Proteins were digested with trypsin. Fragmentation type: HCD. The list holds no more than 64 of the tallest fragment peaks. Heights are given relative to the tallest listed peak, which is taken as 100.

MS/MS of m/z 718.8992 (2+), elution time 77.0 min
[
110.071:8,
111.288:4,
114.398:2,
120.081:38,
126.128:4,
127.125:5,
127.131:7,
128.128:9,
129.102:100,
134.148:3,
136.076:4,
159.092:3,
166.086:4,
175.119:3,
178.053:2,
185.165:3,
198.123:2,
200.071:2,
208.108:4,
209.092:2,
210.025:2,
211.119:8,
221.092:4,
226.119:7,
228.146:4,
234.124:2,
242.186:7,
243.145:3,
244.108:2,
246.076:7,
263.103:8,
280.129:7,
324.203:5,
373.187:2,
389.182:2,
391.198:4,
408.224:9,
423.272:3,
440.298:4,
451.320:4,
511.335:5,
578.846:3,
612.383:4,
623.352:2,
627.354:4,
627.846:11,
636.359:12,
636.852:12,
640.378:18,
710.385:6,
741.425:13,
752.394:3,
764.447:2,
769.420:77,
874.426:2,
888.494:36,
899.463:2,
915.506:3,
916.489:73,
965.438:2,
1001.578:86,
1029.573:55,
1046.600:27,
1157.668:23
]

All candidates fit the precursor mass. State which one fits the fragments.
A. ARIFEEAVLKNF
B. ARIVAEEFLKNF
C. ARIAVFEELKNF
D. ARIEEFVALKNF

The peptide is ARIVAEEFLKNF (B). How many b and y ions match? 8 for A, 12 for B, 9 for C and 8 for D.

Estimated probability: 99%
Explained peaks: 120.081 imm F, 166.086 y1, 211.119 b2-NH3, 228.146 b2, 242.186 internal LK, 243.145 internal KN, 263.103 y2-NH3, 280.129 y2, 324.203 b3-NH3, 391.198 y3-NH3, 408.224 y3, 423.272 b4-NH3, 440.298 b4, 511.335 b5, 612.383 a6, 623.352 b6-NH3, 627.354 b11-H2O++, 627.846 b11-NH3++, 636.359 b11++, 640.378 b6, 710.385 p-NH3++, 741.425 a7, 752.394 b7-NH3, 769.420 b7, 888.494 a8, 899.463 b8-NH3, 916.489 b8, 1001.578 a9, 1029.573 b9, 1157.668 b10